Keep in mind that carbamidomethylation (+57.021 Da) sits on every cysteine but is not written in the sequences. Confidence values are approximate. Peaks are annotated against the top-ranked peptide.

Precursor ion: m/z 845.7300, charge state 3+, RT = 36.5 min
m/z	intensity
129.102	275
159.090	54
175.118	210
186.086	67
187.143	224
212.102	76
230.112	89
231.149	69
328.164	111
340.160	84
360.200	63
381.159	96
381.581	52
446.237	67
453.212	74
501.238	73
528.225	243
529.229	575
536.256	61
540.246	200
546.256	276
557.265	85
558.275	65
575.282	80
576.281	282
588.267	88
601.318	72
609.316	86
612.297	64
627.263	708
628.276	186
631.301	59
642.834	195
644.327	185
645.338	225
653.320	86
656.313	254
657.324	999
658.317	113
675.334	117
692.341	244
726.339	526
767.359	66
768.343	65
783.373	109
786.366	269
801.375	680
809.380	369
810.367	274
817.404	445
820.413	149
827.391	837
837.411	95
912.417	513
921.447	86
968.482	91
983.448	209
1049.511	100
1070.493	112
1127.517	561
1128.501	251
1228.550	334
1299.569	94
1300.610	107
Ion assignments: 159.09 -> immonium W, 175.12 -> y1, 212.10 -> int(ATG-H2O), 230.11 -> int(ATG), 453.21 -> y3, 540.25 -> y4, 546.26 -> b10-NH3++, 627.26 -> y5, 726.34 -> y6, 912.42 -> y7, 983.45 -> y8, 1070.49 -> y9, 1127.52 -> y10, 1228.55 -> y11
Suggested sequence: [+42.0106]-QNRPGVQTQGQATGSAWVSSYDR
Confidence in the match: 90%
Mods: acetylation on the N-terminus
Chemical formula: C106H163N35O38
Calculated mass: 2534.1898 Da
Intensity explained: 29%
Backbone bonds with an ion: 10 of 22
Protein: Cornulin (CRNN, Q9UBG3)
Measured neutral mass: 2534.168 Da

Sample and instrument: The biological material was derived from Homo sapiens. The spectra were recorded with HCD fragmentation.